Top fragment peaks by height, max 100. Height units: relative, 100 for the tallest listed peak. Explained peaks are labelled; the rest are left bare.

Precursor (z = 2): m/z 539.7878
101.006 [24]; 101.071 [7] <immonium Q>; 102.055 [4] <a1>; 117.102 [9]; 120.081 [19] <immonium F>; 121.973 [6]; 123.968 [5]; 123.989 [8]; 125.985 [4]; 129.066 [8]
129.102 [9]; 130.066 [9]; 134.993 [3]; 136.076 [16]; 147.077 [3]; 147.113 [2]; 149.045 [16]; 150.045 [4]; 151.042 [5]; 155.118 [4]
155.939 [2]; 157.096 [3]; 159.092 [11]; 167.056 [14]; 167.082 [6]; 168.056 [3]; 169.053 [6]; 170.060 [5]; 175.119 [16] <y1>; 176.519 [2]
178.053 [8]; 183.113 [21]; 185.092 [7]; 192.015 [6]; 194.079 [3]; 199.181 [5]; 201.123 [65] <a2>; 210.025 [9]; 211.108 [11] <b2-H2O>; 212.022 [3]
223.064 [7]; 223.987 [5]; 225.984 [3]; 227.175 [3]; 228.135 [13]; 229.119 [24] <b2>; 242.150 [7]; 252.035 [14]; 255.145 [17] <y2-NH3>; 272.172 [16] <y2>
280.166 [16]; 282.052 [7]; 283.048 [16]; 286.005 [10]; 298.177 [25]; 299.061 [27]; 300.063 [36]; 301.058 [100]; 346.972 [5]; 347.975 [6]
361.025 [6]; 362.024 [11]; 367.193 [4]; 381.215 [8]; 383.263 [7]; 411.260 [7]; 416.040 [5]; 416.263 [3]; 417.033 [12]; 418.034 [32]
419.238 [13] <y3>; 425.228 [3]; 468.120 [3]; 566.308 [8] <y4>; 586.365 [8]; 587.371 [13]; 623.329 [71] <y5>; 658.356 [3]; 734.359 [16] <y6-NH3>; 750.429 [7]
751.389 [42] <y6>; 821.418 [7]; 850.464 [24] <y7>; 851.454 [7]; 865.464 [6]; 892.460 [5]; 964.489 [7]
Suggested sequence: EVVQGFFPR
Certainty: almost certain
Modifications: none
Calculated mass: 1077.5607 Da
Share of listed intensity explained: 33%
Cleavages seen: 7 of 8
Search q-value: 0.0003
Measured neutral mass: 1077.561 Da
Order not shown by the fragments: E1-V2

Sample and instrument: Proteins were proteolysed with trypsin. Measured on Orbitrap Fusion. Peaks come from MaxQuant's processed lists, in which most multiply charged fragments are given as 1+.